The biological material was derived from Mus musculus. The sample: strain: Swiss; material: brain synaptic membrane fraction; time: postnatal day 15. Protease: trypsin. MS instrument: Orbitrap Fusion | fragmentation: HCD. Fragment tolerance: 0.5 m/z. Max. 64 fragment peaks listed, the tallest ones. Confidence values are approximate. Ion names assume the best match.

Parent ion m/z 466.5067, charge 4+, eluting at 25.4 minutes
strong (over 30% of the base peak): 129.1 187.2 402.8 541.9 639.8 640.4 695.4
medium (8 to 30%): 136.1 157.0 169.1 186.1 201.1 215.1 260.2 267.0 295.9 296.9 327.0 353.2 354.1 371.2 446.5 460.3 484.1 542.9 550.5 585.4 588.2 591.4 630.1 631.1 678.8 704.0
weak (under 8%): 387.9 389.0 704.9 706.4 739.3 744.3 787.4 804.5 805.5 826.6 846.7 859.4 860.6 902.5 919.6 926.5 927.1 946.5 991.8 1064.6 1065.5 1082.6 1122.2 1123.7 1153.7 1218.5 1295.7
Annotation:
639.8,y11++
187.2,a2
541.9,y9++
402.8,y7++
591.4,y10++
704.0,y12++
136.1,immonium Y
215.1,b2
460.3,y8++
550.5,y15+++
157.0,y1-H2O
585.4,b6
588.2,y16+++
678.8,b13-H2O++
902.5,y8-NH3
804.5,y7
1065.5,y9-NH3
1082.6,y9
926.5,b9-H2O
919.6,y8
Best candidate: TLGGKQPVYDTTIRTGR
Reliability: 99%
Could also be: n/a
Modifications: none | Molecular formula: C80H135N25O26 | Theoretical neutral mass: 1862.0010 Da | Precursor error: -1.8 ppm | Cleavages seen: 8 of 16 | Source protein: Microtubule-actin cross-linking factor 1, isoforms 6/7 (Macf1, Q69ZZ9) | Taxon: Mus musculus | Order not fixed by the main ion series: G3-K5, T11-R17